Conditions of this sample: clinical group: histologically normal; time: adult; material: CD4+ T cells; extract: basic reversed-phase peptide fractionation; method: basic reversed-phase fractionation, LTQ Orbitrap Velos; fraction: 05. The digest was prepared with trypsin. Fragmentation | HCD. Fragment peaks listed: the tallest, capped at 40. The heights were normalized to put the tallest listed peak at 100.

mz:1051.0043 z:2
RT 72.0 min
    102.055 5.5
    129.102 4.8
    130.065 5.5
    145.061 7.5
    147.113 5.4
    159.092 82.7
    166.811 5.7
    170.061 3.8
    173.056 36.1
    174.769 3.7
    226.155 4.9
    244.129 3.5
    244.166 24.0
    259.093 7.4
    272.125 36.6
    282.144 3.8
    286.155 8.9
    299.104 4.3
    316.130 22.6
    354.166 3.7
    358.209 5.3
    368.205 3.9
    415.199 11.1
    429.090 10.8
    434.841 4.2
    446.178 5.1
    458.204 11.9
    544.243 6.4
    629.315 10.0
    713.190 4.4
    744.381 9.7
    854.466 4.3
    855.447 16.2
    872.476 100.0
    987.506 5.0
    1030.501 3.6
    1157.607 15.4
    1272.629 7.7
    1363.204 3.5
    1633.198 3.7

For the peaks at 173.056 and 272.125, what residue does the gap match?
That is a gap of 99.069, so it matches valine (V) (residue mass 99.068).

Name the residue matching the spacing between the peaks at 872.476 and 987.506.
The spacing comes out at 115.030. That corresponds to aspartate (D), residue mass 115.027.

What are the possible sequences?
- [+43.0058]-EVWEELDGLDPNRFNPK - 99%

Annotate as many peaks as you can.
Imm-E at 102.055; y1-18 at 129.102; a1 at 145.061; y1 at 147.113; Imm-W at 159.092; b1 at 173.056; y2-18 at 226.155; a2 at 244.129; y2 at 244.166; int(EE) at 259.093; b2 at 272.125; int(VW) at 286.155; int(WE) at 316.130; y3 at 358.209; int(PNR) at 368.205; int(VWE) at 415.199; b3 at 458.204; int(VWEE) at 544.243; int(PNRFN) at 629.315; y7-17 at 855.447; y7 at 872.476; y8 at 987.506; y10 at 1157.607; y11 at 1272.629

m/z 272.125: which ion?
Ion: b2. m/z: 272.125. Corresponds to the first 2 residues (EV), charge 1+.

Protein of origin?
Nucleobindin-1 (NUCB1, Q02818), residues 230 to 246.

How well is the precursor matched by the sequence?
The error is +1.3 ppm, given a calculated m/z of 1051.0029.

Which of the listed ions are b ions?
b1, b2 and b3.